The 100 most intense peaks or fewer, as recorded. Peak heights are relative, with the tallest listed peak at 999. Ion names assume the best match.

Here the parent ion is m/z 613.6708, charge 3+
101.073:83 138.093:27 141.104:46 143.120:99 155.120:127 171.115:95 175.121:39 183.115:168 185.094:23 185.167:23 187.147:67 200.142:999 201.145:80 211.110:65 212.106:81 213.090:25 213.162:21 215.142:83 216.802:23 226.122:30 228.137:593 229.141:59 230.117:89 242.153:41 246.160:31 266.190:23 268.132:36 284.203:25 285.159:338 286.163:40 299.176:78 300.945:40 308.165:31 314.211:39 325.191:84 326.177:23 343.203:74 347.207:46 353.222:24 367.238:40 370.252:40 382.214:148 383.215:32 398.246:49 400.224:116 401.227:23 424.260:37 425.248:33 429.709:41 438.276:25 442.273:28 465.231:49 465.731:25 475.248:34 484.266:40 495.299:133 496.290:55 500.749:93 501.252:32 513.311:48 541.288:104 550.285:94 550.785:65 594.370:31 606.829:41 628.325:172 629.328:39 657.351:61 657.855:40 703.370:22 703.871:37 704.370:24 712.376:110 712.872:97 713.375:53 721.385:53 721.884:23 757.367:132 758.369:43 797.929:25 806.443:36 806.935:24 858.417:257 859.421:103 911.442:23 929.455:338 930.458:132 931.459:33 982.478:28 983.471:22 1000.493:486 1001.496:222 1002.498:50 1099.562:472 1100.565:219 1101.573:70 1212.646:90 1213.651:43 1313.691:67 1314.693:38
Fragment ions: 101.07 [Q immonium] | 143.12 [int. LG-CO] | 171.12 [int. LG] | 175.12 [y1] | 185.17 [int. IV-CO] | 187.15 [int. TI-CO] | 200.14 [a2] | 201.15 [a2 iso1] | 211.11 [b2-NH3] | 212.11 [int. QT-H2O] | 213.16 [int. IV] | 215.14 [int. TI] | 228.14 [b2] | 229.14 [b2 iso1] | 230.12 [int. QT] | 242.15 [int. IQ] | 246.16 [y2] | 268.13 [b3-NH3] | 284.20 [int. LGI] | 285.16 [b3] | 286.16 [b3 iso1] | 299.18 [int. GIQ] | 314.21 [int. TIV] | 325.19 [int. IQT-H2O] | 343.20 [int. IQT] | 347.21 [y3] | 370.25 [a4] | 398.25 [b4] | 400.22 [int. GIQT] | 401.23 [int. GIQT iso1] | 429.71 [y8^2] | 442.27 [int. QTIV] | 465.23 [y9^2] | 465.73 [y9^2 iso1] | 484.27 [y4] | 500.75 [y10^2] | 501.25 [y10^2 iso1] | 541.29 [y5] | 550.29 [y11^2] | 550.79 [y11^2 iso1] | 606.83 [y12^2] | 628.33 [y6] | 629.33 [y6 iso1] | 657.35 [y13^2] | 657.86 [y13^2 iso1] | 712.38 [y14-H2O^2] | 712.87 [y14-H2O^2 iso1] | 713.38 [y14-H2O^2 iso2] | 721.39 [y14^2] | 721.88 [y14^2 iso1] | 757.37 [y7] | 758.37 [y7 iso1] | 797.93 [y16-NH3^2] | 806.44 [y16^2] | 858.42 [y8] | 859.42 [y8 iso1] | 911.44 [y9-H2O] | 929.46 [y9] | 930.46 [y9 iso1] | 931.46 [y9 iso2] | 982.48 [y10-H2O] | 1000.49 [y10] | 1001.50 [y10 iso1] | 1002.50 [y10 iso2] | 1099.56 [y11] | 1100.57 [y11 iso1] | 1101.57 [y11 iso2] | 1212.65 [y12] | 1213.65 [y12 iso1] | 1313.69 [y13] | 1314.69 [y13 iso1]
Assignment: NLGIQTIVAATESGHTAR [very strong]
Mods: none
Elemental formula: C77H131N25O27
Intensity explained: 85%
Bonds covered: 16 of 17
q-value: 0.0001
Residues the ladder does not order: N1-L2

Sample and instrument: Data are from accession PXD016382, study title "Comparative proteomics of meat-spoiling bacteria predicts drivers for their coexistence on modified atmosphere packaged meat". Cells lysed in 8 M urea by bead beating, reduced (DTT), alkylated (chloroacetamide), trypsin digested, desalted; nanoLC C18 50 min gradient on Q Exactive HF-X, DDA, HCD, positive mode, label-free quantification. Recorded for this sample: material: bacterial cells; medium: meat simulation medium; time: exponential growth phase. Proteins were cut into peptides with trypsin. These are HCD spectra acquired on Q Exactive HF-X.